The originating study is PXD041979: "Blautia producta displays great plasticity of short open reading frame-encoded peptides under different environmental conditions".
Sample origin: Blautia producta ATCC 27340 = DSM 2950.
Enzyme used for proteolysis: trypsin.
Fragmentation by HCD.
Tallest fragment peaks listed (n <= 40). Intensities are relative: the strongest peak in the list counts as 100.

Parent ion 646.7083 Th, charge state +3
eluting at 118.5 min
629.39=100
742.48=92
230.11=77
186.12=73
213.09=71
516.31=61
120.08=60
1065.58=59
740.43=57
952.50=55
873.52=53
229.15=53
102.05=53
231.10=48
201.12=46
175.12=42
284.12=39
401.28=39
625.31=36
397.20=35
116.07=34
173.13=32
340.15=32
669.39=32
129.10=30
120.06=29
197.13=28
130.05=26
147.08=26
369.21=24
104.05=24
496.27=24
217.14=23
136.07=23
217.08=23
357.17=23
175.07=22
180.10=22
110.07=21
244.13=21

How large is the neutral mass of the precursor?
In daltons, 1937.103, from (m/z − 1.00728) × 3.

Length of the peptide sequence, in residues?
Residues: 17.

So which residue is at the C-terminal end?
That is arginine (R).

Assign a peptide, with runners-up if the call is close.
KIQAEVAPDLMLLDLLR - firm, 99%

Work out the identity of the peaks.
102.05 -> imm E, 104.05 -> imm M, 175.12 -> y1, 284.12 -> int APD, 397.20 -> int EVAP, 401.28 -> y3, 516.31 -> y4, 629.39 -> y5, 669.39 -> b6, 740.43 -> b7, 742.48 -> y6, 873.52 -> y7, 952.50 -> b9, 1065.58 -> b10

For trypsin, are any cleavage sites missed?
1; cleavage was missed after K1.

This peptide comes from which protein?
2Fe-2S iron-sulfur cluster binding domain-containing protein (GXM18_19135, A0ABX6JBA4), residues 11 to 27.

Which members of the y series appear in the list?
y1, y3, y4, y5, y6 and y7.